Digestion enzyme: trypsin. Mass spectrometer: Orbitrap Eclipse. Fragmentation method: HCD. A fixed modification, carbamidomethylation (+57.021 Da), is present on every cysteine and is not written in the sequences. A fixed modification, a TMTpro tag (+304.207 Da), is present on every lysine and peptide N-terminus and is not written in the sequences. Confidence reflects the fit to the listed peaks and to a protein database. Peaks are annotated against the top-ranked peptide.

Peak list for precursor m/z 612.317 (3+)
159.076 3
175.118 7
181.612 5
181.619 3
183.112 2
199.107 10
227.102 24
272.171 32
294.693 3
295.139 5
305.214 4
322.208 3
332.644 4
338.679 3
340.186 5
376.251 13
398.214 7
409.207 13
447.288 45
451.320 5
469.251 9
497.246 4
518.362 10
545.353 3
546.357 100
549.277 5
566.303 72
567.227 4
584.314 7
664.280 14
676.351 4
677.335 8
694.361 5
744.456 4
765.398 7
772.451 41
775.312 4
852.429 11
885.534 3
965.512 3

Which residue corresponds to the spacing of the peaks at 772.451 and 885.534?
A gap of 113.083 fits leucine or isoleucine (L/I), residue mass 113.084.

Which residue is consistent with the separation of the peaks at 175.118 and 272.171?
The spacing comes out at 97.053. That corresponds to proline (P), residue mass 97.053.

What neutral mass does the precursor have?
Subtract 1.00728 from the m/z and multiply the result by 3: 1833.929 Da.

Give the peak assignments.
175.118 y1, 272.171 y2, 567.227 y5, 664.280 y6, 332.644 y6(2+), 376.251 b1, 447.288 b2, 546.357 b3, 772.451 b5, 885.534 b6, 398.214 y4-H3PO4, 469.251 y5-H3PO4, 566.303 y6-H3PO4, 694.361 y7-H3PO4, 775.312 y7-NH3, 765.398 y8-H3PO4, 852.429 y9-H3PO4, 965.512 y10-H3PO4, 518.362 a3, 744.456 a5, 159.076 internal SA, 199.107 internal PE-CO, 227.102 internal PE, 340.186 internal PEL, 305.214 whole tag

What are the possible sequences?
* AAVPELSAQPAGS(+79.97)PR, 99%

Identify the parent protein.
Wilms tumor protein 1-interacting protein (WTIP, A6NIX2), residues 76 to 90.

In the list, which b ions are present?
b1, b2, b3, b5 and b6.

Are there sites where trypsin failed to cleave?
No missed sites.